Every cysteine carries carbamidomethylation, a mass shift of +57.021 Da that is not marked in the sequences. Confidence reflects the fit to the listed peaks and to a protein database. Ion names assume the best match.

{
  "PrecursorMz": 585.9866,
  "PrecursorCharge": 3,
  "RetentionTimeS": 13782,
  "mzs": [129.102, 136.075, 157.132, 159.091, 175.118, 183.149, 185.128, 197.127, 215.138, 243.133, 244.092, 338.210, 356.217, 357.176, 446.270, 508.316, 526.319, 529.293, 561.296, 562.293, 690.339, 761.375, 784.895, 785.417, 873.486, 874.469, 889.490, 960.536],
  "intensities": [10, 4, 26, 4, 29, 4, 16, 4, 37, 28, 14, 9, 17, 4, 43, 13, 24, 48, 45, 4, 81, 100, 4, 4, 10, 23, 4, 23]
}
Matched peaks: 157.132 int AI-28 | 175.118 y(1) | 185.128 int AI | 215.138 a(2) | 243.133 b(2) | 244.092 int DQ | 356.217 b(3) | 357.176 int IDQ | 446.270 y(4) | 526.319 b(5) | 561.296 y(5) | 690.339 y(6) | 761.375 y(7)
Proposed sequence: ELIVAIDQLAEDASLR
ID confidence: tentative, 50%
Not ruled out: ELIVALDQLAEDASLR - tentative, 50%

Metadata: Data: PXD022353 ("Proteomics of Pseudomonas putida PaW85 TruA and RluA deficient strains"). The sample analysed here came from Pseudomonas putida KT2440. Recorded for this sample: strain: PaW85 (KT2440 isogenic); material: whole cells; genotype: wild type; medium: M9 glucose + casamino acids; time: mid-log phase. For digestion, trypsin was used. Instrument used: LTQ Orbitrap XL.